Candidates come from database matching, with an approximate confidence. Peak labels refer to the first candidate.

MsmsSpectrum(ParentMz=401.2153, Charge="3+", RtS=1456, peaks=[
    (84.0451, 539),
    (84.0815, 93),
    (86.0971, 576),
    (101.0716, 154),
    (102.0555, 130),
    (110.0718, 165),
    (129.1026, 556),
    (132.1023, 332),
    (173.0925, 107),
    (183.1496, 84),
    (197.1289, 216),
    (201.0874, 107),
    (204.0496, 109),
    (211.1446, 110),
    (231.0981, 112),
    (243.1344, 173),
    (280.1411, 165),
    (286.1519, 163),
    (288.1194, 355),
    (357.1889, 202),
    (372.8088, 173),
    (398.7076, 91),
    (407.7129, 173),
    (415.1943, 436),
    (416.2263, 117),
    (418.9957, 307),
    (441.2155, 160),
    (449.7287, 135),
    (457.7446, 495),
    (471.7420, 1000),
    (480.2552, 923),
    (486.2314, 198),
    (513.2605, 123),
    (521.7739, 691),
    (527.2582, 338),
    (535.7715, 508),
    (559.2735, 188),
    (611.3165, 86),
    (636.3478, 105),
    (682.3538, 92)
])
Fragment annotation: 132.10 y1 +L, 286.15 b2 +RE, 415.19 b3 +E, 486.23 b4 +A, 357.19 b6 2+ +AR, 407.71 b7 2+ +T, 471.74 b8 2+ +Q, 535.77 b9 2+ +Q, 243.13 y2-NH3, 398.71 b7-H2O 2+, 527.26 b9-NH3 2+, 84.05 imm. E-H2O, 86.10 imm. L/I, 101.07 imm. Q, 102.06 imm. E
Peptide call: REEAARTQQL, 0.99
Modifications: none
Error: +2.5 ppm
Intensity explained: 46%
Backbone bonds with an ion: 7 of 9
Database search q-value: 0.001
Protein match: Ubiquinol-cytochrome-c reductase complex assembly factor 3 (UQCC3, Q6UW78)
Position in protein: 50-59
Residues whose order the peaks leave open: R1-E2, A5-R6

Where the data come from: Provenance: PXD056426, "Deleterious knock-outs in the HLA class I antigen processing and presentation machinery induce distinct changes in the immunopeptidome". Source species: Homo sapiens. Conditions of this sample: strain: HAP1; material: cultured cells; extract: HLA class I immunopeptides (W6/32 immunoprecipitation). Prep note: protease digestion skipped. Fragment spectra were generated by HCD and measured on Q Exactive HF.